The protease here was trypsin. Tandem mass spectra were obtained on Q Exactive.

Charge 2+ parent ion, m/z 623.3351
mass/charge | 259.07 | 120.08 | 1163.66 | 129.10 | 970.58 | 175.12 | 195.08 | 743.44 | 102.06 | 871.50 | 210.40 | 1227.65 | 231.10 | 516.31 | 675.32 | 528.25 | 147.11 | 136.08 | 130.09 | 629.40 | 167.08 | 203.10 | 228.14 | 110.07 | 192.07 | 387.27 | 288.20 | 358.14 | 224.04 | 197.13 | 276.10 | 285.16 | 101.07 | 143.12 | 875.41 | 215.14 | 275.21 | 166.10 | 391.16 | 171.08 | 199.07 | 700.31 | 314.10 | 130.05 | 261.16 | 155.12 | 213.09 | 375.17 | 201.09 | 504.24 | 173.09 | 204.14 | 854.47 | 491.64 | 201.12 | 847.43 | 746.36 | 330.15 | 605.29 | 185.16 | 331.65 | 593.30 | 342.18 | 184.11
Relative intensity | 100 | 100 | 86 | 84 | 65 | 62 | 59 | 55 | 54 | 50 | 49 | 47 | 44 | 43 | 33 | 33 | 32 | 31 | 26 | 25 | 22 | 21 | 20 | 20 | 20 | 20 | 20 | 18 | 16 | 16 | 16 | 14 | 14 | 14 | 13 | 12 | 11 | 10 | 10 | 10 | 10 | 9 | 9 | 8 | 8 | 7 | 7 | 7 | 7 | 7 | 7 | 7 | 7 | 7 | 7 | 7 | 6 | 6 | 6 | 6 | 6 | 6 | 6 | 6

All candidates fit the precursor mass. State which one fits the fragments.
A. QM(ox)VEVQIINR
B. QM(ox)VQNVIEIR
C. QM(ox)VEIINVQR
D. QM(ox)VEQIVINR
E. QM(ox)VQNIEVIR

Best fit: E
Matches (b and y ions) = 5 for A, 8 for B, 5 for C, 5 for D and 10 for E.

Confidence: 99%
Matched peaks:
m/z 101.07: a1
m/z 102.06: immonium E
m/z 175.12: y1
m/z 259.07: b2-17
m/z 276.10: b2
m/z 288.20: y2
m/z 342.18: internal-VQN
m/z 358.14: b3-17
m/z 375.17: b3
m/z 387.27: y3
m/z 516.31: y4
m/z 629.40: y5
m/z 743.44: y6
m/z 854.47: y7-17
m/z 871.50: y7
m/z 970.58: y8